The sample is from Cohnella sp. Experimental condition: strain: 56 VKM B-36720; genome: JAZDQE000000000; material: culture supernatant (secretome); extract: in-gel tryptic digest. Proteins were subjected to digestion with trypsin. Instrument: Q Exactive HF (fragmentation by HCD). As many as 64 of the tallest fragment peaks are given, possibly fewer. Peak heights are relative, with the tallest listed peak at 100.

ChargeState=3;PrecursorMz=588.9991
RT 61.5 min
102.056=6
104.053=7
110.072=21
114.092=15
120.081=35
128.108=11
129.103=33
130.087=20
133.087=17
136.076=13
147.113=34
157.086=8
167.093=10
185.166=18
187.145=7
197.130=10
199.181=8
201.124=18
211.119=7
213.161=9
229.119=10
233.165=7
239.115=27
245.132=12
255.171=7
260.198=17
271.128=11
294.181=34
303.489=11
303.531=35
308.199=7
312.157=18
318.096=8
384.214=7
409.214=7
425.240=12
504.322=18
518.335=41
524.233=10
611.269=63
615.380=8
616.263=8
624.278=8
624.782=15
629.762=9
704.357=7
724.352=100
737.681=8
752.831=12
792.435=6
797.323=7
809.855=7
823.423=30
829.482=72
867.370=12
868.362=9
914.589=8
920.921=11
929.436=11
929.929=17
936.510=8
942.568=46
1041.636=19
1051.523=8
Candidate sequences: {"KLYLPVDLVISDDFK": "99%"}
Mods: none; Mass error: +2.6 ppm; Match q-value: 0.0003; Order not shown by the fragments: K1-L4
Annotated peaks: [(120.08, "imm. F"), (129.10, "y1-18"), (130.09, "y1-17"), (136.08, "imm. Y"), (147.11, "y1"), (185.17, "internal-LV-28"), (197.13, "internal-PV"), (201.12, "internal-IS"), (213.16, "internal-LV"), (229.12, "internal-DL"), (294.18, "y2"), (308.20, "b5^2"), (312.16, "internal-PVD"), (318.10, "internal-SDD"), (409.21, "y3"), (425.24, "internal-LPVD"), (518.34, "b4"), (524.23, "y4"), (611.27, "y5"), (615.38, "b5"), (724.35, "y6"), (823.42, "y7"), (829.48, "b7"), (936.51, "y8"), (942.57, "b8"), (1041.64, "b9"), (1051.52, "y9")]